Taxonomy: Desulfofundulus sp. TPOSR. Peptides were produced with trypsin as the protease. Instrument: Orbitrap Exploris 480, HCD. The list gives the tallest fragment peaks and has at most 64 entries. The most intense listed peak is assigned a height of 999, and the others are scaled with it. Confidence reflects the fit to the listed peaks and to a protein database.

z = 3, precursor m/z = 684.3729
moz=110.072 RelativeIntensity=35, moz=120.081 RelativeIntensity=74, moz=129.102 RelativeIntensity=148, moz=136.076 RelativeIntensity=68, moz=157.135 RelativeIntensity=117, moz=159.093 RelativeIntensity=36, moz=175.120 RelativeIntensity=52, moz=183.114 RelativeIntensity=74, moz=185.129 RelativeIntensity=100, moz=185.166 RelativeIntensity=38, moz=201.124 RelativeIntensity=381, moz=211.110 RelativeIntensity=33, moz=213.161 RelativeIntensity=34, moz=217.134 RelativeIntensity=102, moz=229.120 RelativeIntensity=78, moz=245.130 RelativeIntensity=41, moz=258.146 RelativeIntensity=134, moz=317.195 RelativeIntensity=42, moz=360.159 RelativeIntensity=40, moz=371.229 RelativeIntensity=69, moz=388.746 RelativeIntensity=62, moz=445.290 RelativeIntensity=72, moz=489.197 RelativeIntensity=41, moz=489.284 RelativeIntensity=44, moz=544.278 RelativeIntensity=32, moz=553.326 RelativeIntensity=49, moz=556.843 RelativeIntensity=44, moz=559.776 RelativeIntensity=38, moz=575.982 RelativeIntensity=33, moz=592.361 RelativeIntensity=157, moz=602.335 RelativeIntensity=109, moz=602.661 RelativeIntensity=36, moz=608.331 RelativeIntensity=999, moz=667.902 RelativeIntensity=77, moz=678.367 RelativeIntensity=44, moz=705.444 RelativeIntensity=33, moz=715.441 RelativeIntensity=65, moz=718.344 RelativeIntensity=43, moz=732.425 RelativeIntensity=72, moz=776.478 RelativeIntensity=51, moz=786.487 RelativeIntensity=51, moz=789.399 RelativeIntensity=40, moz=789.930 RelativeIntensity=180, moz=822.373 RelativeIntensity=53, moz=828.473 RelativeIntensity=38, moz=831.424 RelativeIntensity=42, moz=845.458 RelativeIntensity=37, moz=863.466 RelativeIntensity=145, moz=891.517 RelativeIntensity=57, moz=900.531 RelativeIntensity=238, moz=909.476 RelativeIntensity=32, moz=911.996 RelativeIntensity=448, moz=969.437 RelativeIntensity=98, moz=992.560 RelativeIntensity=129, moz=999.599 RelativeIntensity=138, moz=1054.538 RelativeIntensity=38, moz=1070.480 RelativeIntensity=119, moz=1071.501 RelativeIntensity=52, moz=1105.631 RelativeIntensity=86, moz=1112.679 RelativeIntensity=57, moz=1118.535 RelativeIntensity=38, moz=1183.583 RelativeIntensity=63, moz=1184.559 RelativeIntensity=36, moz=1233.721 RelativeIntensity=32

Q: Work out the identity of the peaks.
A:
120.081 → Imm-F
175.120 → y1
201.124 → a2
211.110 → b2-H2O
229.120 → b2
317.195 → y3
360.159 → internal-PFD
388.746 → y7++
445.290 → y4
553.326 → y10++
575.982 → y15+++
592.361 → y5
608.331 → y16+++
667.902 → y12++
678.367 → precursor-H2O+++
705.444 → y6
718.344 → internal-PFDETK
732.425 → y13++
776.478 → y7
789.930 → y14++
863.466 → y15++
891.517 → y8
911.996 → y16++
992.560 → y9
1105.631 → y10
1233.721 → y11

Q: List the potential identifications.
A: EVPFDETKITDAIFKAAR
Match confidence: highly likely
Other contenders: n/a